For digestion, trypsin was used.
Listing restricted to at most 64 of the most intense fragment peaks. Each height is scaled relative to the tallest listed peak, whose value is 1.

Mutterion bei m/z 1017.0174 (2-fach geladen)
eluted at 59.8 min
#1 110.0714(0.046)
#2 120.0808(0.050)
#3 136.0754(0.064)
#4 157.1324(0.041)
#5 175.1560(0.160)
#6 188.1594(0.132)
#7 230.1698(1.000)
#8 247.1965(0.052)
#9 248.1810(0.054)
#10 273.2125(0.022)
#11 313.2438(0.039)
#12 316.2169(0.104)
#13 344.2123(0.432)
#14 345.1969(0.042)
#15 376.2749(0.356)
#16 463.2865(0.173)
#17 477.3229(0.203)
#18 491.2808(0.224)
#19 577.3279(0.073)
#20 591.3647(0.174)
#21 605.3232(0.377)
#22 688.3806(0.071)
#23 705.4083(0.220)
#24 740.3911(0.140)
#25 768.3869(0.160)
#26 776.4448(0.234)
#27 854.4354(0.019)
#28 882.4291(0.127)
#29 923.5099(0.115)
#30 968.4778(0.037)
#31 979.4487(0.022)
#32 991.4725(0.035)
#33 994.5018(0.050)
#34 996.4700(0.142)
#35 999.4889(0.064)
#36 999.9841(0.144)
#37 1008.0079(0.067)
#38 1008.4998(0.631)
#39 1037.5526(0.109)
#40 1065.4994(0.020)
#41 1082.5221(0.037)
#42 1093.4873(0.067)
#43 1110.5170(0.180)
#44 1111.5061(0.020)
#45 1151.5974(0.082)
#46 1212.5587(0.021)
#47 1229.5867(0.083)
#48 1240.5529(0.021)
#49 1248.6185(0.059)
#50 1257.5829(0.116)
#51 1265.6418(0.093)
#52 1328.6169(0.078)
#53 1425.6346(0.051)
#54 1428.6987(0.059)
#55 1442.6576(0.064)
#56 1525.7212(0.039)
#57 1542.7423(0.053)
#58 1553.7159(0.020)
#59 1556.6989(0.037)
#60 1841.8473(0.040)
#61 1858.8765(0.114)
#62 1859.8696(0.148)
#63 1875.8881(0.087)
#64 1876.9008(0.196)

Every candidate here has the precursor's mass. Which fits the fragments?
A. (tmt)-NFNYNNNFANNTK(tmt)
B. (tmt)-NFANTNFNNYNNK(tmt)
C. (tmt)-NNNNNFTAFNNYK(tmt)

(A)
The counts of b and y ions that match are 22 for A, 4 for B and 2 for C.

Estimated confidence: 99%
Peak assignments: 230.17 is tag ion | 1008.50 is precursor-NH3 2+ | 344.21 is b1 | 605.32 is b3 | 376.27 is y1 | 776.44 is y5 | 491.28 is b2 | 705.41 is y4 | 477.32 is y2 | 1110.52 is b7 | 591.36 is y3 | 463.29 is a2 | 768.39 is b4 | 996.47 is b6 | 740.39 is a4 | 882.43 is b5 | 1257.58 is b8 | 923.51 is y6 | 1037.55 is y7 | 316.22 is a1 | 1265.64 is y9 | 1229.59 is a8 | 1151.60 is y8 | 1328.62 is b9 | 577.33 is a3 | 688.38 is y4-NH3 | 1093.49 is b7-NH3 | 1008.01 is precursor-H2O 2+ | 136.08 is immonium Y | 1442.66 is b10 | 1428.70 is y10 | 1248.62 is y9-NH3 | 1542.74 is y11 | 1425.63 is b10-NH3 | 120.08 is immonium F | 1525.72 is y11-NH3 | 1082.52 is a7 | 1556.70 is b11 | 968.48 is a6 | 979.45 is b6-NH3 | 1240.55 is b8-NH3 | 854.44 is a5